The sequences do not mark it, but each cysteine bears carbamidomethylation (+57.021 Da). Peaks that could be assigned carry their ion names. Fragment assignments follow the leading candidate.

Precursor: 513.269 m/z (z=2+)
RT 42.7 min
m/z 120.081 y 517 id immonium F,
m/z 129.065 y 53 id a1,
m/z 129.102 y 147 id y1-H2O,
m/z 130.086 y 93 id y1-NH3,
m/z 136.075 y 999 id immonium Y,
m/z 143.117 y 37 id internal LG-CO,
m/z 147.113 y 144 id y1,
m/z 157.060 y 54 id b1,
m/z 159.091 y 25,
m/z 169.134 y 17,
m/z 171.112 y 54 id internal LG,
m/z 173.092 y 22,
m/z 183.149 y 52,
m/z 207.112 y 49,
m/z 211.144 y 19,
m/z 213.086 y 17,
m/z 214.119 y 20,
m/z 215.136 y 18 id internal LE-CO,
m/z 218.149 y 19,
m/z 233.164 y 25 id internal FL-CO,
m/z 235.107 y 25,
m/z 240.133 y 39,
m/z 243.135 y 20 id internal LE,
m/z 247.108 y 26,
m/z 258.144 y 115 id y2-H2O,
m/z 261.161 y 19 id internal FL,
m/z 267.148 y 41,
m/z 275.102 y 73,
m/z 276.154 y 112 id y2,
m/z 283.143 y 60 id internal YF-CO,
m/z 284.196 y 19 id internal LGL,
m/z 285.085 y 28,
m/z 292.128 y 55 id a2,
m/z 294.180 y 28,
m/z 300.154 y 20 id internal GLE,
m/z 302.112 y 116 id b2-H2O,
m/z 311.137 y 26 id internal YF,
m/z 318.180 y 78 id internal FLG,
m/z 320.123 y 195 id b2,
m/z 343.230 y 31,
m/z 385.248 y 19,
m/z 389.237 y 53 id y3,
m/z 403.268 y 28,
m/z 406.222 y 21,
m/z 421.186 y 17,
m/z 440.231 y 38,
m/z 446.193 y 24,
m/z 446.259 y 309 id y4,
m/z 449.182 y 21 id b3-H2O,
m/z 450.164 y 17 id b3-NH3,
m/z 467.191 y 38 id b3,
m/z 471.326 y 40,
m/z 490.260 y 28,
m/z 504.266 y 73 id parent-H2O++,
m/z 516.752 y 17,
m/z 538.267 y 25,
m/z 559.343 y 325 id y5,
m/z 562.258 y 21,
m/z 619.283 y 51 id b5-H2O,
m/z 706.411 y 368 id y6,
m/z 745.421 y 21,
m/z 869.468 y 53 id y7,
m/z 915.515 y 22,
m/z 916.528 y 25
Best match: [+27.9949]-QYFLGLEK (prob. 0.85)
Matched intensity: 83%
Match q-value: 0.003
Taxon: Arabidopsis thaliana
Residues whose order the peaks leave open: none

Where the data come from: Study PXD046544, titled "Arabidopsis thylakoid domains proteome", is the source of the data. Species of origin: Arabidopsis thaliana. Experimental condition: strain: Col-0; genotype: wild type; material: thylakoid grana fraction. Proteins were cut into peptides with trypsin. Instrument: Q Exactive (fragmentation by HCD).